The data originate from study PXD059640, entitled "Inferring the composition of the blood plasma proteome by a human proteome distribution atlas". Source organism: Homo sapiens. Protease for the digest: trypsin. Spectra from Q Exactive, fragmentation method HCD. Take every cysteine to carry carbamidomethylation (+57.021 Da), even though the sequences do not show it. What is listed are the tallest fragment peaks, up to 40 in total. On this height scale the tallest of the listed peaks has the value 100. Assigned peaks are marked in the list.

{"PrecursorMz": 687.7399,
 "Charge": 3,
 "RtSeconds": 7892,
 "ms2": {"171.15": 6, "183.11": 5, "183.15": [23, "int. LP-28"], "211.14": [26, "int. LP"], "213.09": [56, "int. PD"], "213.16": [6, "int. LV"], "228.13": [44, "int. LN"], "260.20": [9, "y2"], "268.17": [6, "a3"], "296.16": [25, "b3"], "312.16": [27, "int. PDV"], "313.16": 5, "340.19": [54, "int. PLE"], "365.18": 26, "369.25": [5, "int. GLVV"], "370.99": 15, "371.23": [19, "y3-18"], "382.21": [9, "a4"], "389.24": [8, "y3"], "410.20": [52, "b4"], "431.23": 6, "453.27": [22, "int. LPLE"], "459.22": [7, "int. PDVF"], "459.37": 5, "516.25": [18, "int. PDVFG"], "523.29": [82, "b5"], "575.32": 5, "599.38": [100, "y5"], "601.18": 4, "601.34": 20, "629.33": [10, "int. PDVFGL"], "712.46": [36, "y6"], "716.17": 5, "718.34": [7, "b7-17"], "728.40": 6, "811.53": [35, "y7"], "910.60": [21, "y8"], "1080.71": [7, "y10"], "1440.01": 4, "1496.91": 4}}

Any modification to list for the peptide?
Yes, cyclisation to pyroglutamate on the N-terminus.

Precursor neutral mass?
With 1.00728 as the proton mass, (m/z − 1.00728) × 3 = 2060.198 Da.

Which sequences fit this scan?
(-17.03)-QALNLPDVFGLVVLPLELK (0.99)

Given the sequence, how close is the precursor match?
From the calculated m/z, 687.7380, an error of +2.8 ppm follows.